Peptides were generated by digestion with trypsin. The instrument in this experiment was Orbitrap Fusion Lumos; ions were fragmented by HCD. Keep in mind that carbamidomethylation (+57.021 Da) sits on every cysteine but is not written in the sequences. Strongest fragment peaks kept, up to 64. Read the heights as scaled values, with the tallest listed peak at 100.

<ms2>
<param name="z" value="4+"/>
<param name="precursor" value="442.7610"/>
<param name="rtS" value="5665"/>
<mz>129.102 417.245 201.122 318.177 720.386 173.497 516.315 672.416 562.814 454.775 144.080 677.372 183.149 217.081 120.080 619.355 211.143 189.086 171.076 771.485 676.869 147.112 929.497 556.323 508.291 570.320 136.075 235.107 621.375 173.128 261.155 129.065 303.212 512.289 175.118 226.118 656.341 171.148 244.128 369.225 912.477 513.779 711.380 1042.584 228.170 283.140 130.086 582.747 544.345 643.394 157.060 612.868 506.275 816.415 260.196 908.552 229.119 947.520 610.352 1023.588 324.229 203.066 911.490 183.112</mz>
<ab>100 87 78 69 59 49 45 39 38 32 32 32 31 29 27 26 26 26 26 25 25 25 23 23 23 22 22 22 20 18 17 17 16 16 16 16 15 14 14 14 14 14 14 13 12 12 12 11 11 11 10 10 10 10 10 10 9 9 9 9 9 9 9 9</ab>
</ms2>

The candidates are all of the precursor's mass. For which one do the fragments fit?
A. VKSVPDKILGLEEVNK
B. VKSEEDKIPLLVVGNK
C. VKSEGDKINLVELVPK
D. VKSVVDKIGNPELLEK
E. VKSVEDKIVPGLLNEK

B, peptide VKSEEDKIPLLVVGNK.

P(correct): 99%
Ions assigned:
- y1-H2O, 129.102
- y1-NH3, 130.086
- y1, 147.112
- b2-NH3, 211.143
- b2, 228.170
- y2-NH3, 244.128
- y2, 261.155
- y3, 318.177
- int(IPL), 324.229
- y4, 417.245
- b9^2, 513.779
- y5, 516.315
- b10^2, 570.320
- b7, 816.415
- b8-H2O, 911.490
- b8-NH3, 912.477
- b8, 929.497